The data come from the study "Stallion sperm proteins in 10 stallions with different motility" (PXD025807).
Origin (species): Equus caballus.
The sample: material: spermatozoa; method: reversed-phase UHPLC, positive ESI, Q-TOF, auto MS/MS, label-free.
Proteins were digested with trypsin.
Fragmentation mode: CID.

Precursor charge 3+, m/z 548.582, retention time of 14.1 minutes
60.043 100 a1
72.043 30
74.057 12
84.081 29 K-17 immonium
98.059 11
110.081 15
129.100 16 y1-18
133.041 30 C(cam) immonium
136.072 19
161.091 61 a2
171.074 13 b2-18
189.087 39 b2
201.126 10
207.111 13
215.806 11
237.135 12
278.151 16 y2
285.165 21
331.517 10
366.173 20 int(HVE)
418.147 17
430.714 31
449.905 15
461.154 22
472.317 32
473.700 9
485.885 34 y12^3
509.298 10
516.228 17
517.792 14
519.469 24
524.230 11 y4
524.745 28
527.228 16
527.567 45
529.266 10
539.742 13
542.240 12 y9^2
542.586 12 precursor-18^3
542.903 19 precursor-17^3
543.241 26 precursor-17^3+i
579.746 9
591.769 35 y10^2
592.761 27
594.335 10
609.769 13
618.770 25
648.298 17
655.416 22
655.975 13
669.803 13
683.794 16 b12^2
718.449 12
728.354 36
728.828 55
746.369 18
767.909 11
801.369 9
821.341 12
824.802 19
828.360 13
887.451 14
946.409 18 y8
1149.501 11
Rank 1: STC(cam)LVHHVEGDMMK [fairly high]
Modified residues: carbamidomethylation on C3
Formula: C67H110N20O22S3
Explained intensity: 38%
Bond coverage: 6 of 13
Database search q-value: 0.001
Stretches of unproven order: S1-T2, C3-L4, H7-G10, D11-M12, M13-K14